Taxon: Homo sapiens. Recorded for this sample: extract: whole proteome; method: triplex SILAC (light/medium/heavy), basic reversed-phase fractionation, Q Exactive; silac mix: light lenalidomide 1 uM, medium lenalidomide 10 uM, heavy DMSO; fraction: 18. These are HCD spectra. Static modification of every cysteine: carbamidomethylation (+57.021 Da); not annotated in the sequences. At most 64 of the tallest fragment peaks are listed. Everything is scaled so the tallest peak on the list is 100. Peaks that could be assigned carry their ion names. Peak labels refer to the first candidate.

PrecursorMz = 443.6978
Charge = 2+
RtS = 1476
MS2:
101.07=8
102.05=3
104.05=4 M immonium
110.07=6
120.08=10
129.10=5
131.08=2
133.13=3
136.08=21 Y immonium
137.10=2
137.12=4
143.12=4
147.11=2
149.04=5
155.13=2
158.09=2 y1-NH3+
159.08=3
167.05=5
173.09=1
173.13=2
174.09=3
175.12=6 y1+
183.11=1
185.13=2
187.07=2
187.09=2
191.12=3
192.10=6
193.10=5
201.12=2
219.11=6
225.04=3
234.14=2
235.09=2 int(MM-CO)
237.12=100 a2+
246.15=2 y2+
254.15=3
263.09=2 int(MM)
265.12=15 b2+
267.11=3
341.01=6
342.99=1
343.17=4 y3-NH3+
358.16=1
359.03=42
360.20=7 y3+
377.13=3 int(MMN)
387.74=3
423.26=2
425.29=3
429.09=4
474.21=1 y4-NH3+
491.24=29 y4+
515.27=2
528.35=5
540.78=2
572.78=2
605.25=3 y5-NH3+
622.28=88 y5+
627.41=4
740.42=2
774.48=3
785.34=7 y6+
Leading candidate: TYMMNAR (very high, 99%)
Modifications: none
Molecular formula: C36H59N11O11S2
Theoretical neutral mass: 885.3837 Da
Mass error: -3.0 ppm
Share of listed intensity explained: 61%
Bond coverage: 6 of 6
Protein match: DNA repair nuclease/redox regulator APEX1 (APEX1, P27695)
Observed mass: 885.381 Da